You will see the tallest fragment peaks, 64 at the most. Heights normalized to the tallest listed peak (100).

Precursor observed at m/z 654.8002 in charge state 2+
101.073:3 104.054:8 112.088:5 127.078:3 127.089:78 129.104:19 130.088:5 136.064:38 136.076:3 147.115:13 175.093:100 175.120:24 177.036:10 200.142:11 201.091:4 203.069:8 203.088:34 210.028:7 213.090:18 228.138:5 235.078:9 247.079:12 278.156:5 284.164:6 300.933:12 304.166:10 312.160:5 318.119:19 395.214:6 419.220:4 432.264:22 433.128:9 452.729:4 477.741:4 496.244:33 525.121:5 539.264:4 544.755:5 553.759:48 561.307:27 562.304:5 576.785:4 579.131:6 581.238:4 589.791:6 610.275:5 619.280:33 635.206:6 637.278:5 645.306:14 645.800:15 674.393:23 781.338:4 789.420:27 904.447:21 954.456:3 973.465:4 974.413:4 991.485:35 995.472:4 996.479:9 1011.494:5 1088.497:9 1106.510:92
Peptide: AMDSN(deam)DIEKER 0.99
Mods: deamidation on N5 | Error: +14.9 ppm | Bonds covered: 10 of 10 | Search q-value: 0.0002 | Order not fixed by the main ion series: none
Fragment annotation: a2 (175.093), y9 (1106.510), y9++ (553.759), y8 (991.485), b2 (203.088), y10++ (619.280), y8++ (496.244), y4 (561.307), y6 (789.420), y1 (175.120), y5 (674.393), y3 (432.264), y7 (904.447), b3 (318.119), precursor-H2O++ (645.800), internal MD (247.079), y2 (304.166), internal DSN(deam)D (433.128), y9-H2O (1088.497), Imm-M (104.054), internal DS (203.069), y6++ (395.214), b6 (635.206), y9-H2O++ (544.755), y10-H2O++ (610.275), Imm-R-NH3 (112.088), y7++ (452.729), y8-H2O (973.465)

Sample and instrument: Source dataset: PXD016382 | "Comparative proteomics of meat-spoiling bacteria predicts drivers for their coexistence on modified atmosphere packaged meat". Conditions of this sample: material: bacterial cells; medium: meat simulation medium; time: exponential growth phase. Proteolysis: trypsin. The mass spectrometer used was Q Exactive HF-X, with HCD as the fragmentation method.